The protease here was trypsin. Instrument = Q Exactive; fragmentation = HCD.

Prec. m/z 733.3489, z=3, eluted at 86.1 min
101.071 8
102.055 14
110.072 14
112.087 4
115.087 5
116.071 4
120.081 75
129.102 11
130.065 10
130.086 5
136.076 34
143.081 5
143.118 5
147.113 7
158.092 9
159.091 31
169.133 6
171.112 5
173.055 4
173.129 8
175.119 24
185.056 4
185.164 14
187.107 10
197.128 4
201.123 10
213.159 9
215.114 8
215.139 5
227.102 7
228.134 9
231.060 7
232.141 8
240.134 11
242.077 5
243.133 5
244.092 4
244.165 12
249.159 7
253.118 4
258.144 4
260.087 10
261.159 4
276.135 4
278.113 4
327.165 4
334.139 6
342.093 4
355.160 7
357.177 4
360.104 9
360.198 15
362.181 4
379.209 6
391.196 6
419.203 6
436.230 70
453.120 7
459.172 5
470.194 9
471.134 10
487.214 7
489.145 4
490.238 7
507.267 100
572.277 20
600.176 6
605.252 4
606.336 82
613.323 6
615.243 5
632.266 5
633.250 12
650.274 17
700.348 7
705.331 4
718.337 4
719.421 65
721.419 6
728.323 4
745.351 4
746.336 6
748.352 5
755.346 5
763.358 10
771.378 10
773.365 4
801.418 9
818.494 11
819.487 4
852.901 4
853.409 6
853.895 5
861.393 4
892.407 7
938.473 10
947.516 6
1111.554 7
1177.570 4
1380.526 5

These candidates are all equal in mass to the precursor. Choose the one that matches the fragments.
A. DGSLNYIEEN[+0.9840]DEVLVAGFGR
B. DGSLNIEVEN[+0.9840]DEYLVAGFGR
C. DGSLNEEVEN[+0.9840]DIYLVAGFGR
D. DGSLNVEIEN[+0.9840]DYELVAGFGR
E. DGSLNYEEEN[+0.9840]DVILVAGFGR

Answer: A, DGSLNYIEEN[+0.9840]DEVLVAGFGR. Ion matches (b and y): 17 for A, 10 for B, 11 for C, 10 for D and 11 for E.

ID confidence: high, 90%
Labelled peaks:
- y1, 175.119
- y2, 232.141
- y3, 379.209
- y4, 436.230
- y5, 507.267
- y6, 606.336
- y7, 719.421
- y8, 818.494
- y11, 1177.570
- y13++, 718.337
- b2, 173.055
- b3, 260.087
- b5, 487.214
- b6, 650.274
- b7, 763.358
- b8, 892.407
- b12, 1380.526
- y1-NH3, 158.092
- y2-NH3, 215.114
- y3-NH3, 362.181
- y4-NH3, 419.203
- y5-NH3, 490.238
- b3-H2O, 242.077
- b4-H2O, 355.160
- b5-NH3, 470.194
- b6-H2O, 632.266
- b6-NH3, 633.250
- b7-H2O, 745.351
- b7-NH3, 746.336
- VA-CO internal, 143.118
- VA internal, 171.112
- SL-CO internal, 173.129
- VL-CO internal, 185.164
- SL internal, 201.123
- VL internal, 213.159
- IE-CO internal, 215.139
- LN internal, 228.134
- N[+0.9840]D internal, 231.060
- GSL-H2O internal, 240.134
- IE internal, 243.133
- GSL internal, 258.144
- AGF internal, 276.135
- NY internal, 278.113
- EN[+0.9840]D-H2O internal, 342.093
- EN[+0.9840]D internal, 360.104
- LNY internal, 391.196
- N[+0.9840]DEV internal, 459.172
- EEN[+0.9840]D internal, 489.145
- imm. E, 102.055
- imm. R-NH3, 112.087
- imm. F, 120.081
- imm. Y, 136.076